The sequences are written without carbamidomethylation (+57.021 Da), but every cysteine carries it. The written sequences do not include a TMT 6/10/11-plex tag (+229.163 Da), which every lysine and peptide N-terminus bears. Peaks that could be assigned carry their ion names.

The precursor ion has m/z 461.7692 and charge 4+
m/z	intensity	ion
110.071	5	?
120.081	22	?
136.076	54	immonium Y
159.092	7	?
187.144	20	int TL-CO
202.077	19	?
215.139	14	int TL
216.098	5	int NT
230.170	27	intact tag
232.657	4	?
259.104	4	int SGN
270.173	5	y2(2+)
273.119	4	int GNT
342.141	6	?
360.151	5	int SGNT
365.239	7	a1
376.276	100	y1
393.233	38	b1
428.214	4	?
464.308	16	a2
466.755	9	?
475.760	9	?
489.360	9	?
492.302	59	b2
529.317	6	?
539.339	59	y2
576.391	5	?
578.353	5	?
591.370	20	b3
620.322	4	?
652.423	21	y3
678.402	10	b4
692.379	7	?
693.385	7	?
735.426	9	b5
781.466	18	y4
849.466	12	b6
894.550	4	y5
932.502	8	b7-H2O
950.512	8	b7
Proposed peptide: YVVSGNTLELYK
Reliability: 0.99
Modifications: only the fixed ones; Formula: C80[13C]8H140N16[15N]2O24; Monoisotopic mass: 1843.0497 Da; Share of listed intensity explained: 80%; Cleavages seen: 11 of 11; Neutral mass: 1843.048 Da; Order not fixed by the main ion series: none

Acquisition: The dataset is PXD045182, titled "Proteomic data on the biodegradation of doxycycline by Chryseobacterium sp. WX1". The sample was sourced from Chryseobacterium sp. P567. The sample: strain: WX1; material: cells; time: 24 h; medium: doxycycline degradation medium. Digestion was done with trypsin. The peptide ions were fragmented by HCD; the mass spectrometer was Orbitrap Exploris 480.